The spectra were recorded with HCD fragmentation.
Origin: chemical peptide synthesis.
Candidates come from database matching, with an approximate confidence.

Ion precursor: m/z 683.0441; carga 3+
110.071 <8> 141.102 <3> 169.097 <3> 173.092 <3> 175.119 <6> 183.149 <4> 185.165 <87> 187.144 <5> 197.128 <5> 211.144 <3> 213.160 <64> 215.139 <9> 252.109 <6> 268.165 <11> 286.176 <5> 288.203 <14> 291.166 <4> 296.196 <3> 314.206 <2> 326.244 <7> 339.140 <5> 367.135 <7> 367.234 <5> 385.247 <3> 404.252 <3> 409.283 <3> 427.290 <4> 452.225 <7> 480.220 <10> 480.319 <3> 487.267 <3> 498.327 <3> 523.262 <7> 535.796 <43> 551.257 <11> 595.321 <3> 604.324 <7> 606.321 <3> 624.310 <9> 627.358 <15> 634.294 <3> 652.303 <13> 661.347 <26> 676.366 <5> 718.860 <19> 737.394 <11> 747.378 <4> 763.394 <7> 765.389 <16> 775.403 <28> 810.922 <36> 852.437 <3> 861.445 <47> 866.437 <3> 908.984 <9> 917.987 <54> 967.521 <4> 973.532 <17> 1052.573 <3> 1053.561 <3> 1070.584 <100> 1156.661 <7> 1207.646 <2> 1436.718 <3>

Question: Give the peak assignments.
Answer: {"110.071": "Imm-H", "173.092": "int TA", "175.119": "y1+", "183.149": "int PL-CO", "185.165": "a2+", "187.144": "int LT-CO", "197.128": "int LT-H2O", "211.144": "int PL", "213.160": "b2+", "215.139": "int LT", "252.109": "int GGH", "268.165": "int LTA-H2O", "286.176": "int LTA", "288.203": "y2+", "296.196": "int VLT-H2O", "314.206": "int VLT", "326.244": "b3+", "367.135": "int DGGH", "385.247": "int VLTA", "409.283": "b4-H2O+", "427.290": "b4+", "480.319": "b5-H2O+", "487.267": "y9++", "498.327": "b5+", "535.796": "y10++", "595.321": "y11-H2O++", "604.324": "y11++", "661.347": "y13++", "676.366": "y6+", "718.860": "y14++", "763.394": "y7+", "775.403": "y15++", "810.922": "y16++", "852.437": "y17-H2O++", "861.445": "y17++", "908.984": "y18-H2O++", "917.987": "y18++", "967.521": "y19++", "973.532": "y9+", "1052.573": "y10-H2O+", "1053.561": "y10-NH3+", "1070.584": "y10+", "1207.646": "y11+", "1436.718": "y14+"}

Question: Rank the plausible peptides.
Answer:
- LVLTALDGGHPPLSGTTELR [0.99]

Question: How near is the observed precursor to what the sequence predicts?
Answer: The deviation from the calculated m/z of 683.0443 is -0.2 ppm.

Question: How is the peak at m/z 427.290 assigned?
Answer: m/z 427.290 is b4+: the first 4 residues (LVLT), charge 1+.

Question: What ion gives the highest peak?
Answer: It is y10+ at m/z 1070.584: the last 10 residues (PPLSGTTELR), charge 1+.